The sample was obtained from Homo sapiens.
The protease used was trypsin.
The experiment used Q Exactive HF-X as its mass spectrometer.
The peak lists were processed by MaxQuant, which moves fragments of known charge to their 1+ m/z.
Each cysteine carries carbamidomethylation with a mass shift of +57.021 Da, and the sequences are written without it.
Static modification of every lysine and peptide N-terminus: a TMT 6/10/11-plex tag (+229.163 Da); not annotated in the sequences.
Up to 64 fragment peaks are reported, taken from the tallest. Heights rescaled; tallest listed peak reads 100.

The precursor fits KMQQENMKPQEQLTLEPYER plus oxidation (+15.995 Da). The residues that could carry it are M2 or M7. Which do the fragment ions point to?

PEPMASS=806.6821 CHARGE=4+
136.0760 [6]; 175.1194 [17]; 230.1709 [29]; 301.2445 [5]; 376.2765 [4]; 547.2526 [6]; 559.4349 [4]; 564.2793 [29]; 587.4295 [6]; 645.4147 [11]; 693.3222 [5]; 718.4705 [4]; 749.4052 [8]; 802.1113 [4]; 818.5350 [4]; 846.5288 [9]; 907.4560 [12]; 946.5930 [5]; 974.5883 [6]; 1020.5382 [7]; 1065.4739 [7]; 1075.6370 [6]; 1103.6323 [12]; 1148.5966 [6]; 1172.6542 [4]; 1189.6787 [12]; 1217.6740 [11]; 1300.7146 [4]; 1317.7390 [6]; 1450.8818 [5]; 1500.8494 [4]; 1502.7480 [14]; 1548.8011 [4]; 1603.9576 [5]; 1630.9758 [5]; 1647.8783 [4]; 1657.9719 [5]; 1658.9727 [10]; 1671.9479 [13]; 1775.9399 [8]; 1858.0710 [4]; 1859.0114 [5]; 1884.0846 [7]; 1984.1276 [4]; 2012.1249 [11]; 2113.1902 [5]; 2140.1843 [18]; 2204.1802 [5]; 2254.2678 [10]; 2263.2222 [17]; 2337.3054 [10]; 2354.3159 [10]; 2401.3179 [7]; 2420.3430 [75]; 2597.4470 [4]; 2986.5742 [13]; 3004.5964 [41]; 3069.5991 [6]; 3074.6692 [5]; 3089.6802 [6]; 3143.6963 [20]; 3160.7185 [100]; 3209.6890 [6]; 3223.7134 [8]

ion(s): b3 at 846.5288, b5 at 1103.6323 and b6 at 1217.6740 | fits: M7 | does not fit: M2. The site is M7, and the peptide is written KMQQENM[+15.9949]KPQEQLTLEPYER.

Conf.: 99%
Annotation:
immonium Y 136.08
y1 175.12
cleaved tag 230.17
y4-NH3 547.25
a1 559.43
y4 564.28
b1 587.43
y5 693.32
b2 718.47
a3 818.54
b3 846.53
y7 907.46
a4 946.59
b4 974.59
y8 1020.54
a5 1075.64
b5 1103.63
y9 1148.60
a6 1189.68
b6 1217.67
b7-CH4SO 1300.71
y12 1502.75
b8-CH4SO 1657.97
b8-CH4SO iso1 1658.97
b11-CH4SO 2012.12
b12-CH4SO 2140.18
b12 2204.18
b14-CH4SO 2354.32
precursor 3223.71